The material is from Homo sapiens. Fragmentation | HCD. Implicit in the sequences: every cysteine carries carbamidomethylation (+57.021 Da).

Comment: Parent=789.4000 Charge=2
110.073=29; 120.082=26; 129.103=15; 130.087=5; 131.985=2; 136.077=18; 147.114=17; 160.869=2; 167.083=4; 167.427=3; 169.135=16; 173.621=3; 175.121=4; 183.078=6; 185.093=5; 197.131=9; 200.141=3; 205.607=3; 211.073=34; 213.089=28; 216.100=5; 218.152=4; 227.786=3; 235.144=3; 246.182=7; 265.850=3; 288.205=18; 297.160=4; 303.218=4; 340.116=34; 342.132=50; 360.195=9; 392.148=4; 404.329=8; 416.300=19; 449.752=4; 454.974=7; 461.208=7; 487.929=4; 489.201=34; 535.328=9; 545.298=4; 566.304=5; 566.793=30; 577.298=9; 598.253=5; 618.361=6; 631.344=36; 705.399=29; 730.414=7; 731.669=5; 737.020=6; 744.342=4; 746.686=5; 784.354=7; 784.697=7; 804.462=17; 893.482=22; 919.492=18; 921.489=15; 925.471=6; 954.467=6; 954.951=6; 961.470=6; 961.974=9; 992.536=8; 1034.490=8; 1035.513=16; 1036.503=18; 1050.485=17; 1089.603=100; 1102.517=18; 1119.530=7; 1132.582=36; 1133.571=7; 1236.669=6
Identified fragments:
mz,ion
120.08,imm(F)
129.10,y1-H2O
130.09,y1-NH3
136.08,imm(Y)
147.11,y1
185.09,a2
200.14,y2-H2O
213.09,b2
218.15,y2
342.13,b3
360.20,int PVY
392.15,int DEF
461.21,a4
489.20,b4
545.30,y10^2
631.34,y6
730.41,y7
893.48,y8
992.54,y9
1089.60,y10
1236.67,y11
Putative IDs:
1. PDEFPVYVGINEAK (99%)
Modified residues: none | Calculated monoisotopic mass: 1576.7773 Da | Mass error: +5.1 ppm